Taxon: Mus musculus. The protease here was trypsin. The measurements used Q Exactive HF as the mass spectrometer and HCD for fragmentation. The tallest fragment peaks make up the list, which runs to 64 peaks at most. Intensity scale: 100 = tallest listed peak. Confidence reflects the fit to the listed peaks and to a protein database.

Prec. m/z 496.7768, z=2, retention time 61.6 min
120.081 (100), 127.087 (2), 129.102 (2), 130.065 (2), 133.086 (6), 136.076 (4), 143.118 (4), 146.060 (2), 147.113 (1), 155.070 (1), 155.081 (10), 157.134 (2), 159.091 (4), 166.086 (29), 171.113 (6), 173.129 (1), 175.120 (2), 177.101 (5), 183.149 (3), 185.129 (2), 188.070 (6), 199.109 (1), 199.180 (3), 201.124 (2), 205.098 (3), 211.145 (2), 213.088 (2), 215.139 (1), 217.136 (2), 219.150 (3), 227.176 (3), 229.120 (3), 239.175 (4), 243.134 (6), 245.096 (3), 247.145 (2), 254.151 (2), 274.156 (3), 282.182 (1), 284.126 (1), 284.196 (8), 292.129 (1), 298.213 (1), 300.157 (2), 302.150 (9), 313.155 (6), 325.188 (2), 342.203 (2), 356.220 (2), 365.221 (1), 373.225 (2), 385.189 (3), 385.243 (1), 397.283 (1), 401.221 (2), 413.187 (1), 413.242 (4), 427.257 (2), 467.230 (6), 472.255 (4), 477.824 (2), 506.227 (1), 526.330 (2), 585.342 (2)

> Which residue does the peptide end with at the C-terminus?
Phenylalanine, written F.

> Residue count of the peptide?
The peptide has 9 residues.

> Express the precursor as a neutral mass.
Neutral mass = 2 × (m/z − 1.00728) = 991.539 Da.

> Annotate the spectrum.
120.081 is immonium F; 127.087 is int. PG-CO; 143.118 is a2+; 155.081 is int. PG; 157.134 is int. AI-CO; 166.086 is y1+; 171.113 is b2+; 177.101 is int. GF-CO; 185.129 is int. AI; 199.180 is int. II-CO; 205.098 is int. GF; 215.139 is int. IE-CO; 227.176 is int. II; 243.134 is int. IE; 284.126 is int. EPG; 284.196 is b3+; 298.213 is int. AII; 302.150 is int. PGF; 313.155 is y2+; 356.220 is int. IIE; 397.283 is b4+; 427.257 is int. AIIE; 467.230 is y4+; 526.330 is b5+

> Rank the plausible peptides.
VAIIEPGFF
ID confidence: almost certain
Close rivals: none in contention

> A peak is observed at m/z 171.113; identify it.
You are looking at b2+ at m/z 171.113, which corresponds to the first 2 residues (VA), charge 1+.

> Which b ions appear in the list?
b2, b3, b4 and b5.

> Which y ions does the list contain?
y1, y2 and y4.

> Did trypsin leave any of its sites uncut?
None.